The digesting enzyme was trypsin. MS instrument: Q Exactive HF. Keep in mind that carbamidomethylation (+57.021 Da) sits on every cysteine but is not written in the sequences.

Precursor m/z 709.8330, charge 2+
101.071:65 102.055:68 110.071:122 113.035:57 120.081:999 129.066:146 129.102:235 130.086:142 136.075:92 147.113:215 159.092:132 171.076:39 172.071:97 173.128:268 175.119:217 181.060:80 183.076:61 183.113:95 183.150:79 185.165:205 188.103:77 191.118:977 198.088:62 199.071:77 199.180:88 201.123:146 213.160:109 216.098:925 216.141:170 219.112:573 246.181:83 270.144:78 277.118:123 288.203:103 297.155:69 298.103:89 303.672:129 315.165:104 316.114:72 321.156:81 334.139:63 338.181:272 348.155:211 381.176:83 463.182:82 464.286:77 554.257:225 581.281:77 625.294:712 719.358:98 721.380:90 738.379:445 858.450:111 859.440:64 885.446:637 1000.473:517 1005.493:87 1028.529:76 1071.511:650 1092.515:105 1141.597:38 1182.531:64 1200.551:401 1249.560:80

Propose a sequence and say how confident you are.
AFEADFIASEYR
ID confidence: confident

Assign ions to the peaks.
175.12 → y1
338.18 → y2
554.26 → y4
625.29 → y5
738.38 → y6
885.45 → y7
1000.47 → y8
1071.51 → y9
1200.55 → y10
219.11 → b2
348.16 → b3
321.16 → y2-NH3
1182.53 → y10-H2O
191.12 → a2
277.12 → internal-FE
298.10 → internal-EAD-H2O
316.11 → internal-EAD
334.14 → internal-ADF
463.18 → internal-FEAD
102.06 → imm E
120.08 → imm F
136.08 → imm Y